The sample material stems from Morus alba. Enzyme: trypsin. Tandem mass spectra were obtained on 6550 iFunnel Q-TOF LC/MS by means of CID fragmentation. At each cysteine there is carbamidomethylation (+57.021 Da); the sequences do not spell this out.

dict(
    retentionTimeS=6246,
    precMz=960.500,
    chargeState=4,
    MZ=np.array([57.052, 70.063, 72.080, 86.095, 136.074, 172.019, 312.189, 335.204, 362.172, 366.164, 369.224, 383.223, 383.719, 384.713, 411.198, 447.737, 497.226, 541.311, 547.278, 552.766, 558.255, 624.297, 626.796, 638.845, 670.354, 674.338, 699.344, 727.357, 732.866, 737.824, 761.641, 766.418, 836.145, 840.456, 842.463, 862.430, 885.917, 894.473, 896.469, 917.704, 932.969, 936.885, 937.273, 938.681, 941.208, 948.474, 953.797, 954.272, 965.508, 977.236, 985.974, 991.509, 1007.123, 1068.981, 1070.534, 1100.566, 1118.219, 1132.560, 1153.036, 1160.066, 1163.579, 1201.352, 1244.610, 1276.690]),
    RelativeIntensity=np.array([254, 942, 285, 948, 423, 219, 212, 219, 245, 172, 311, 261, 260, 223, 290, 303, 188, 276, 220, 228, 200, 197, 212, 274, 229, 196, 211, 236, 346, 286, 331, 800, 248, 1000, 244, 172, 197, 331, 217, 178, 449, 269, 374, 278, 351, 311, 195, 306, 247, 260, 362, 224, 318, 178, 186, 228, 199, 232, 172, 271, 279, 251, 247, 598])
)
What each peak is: y3 +PPR = 369.224; y8 = 766.418; y8^2 = 383.719; y9 +Q = 894.473; y9^2 = 447.737; y10 +A = 965.508; y13 +PTL = 1276.690; y13^2 = 638.845; b5 = 541.311; b6 +E = 670.354; b7 +G = 727.357; b8 +I = 840.456; b10 +PY = 1100.566; b17^2 = 932.969; b20^2 +FAG = 1070.534; y10-NH3 = 948.474; b12-NH3^2 = 674.338; internal LPT = 312.189; internal PYT = 362.172; internal PYTYV = 624.297; imm(P) = 70.063; imm(V) = 72.080; imm(L/I) = 86.095; imm(Y) = 136.074
Peptide call: RAIEAEGIPYTYVSSNLFAGYFLPTLAQPGATAPPR [90%]
Calculated monoisotopic mass: 3837.9730 Da; Explained intensity: 49%; Cleavages seen: 12 of 35; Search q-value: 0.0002; Protein: NmrA-like domain-containing protein (L484_018564, W9QRT5); Neutral mass: 3837.971 Da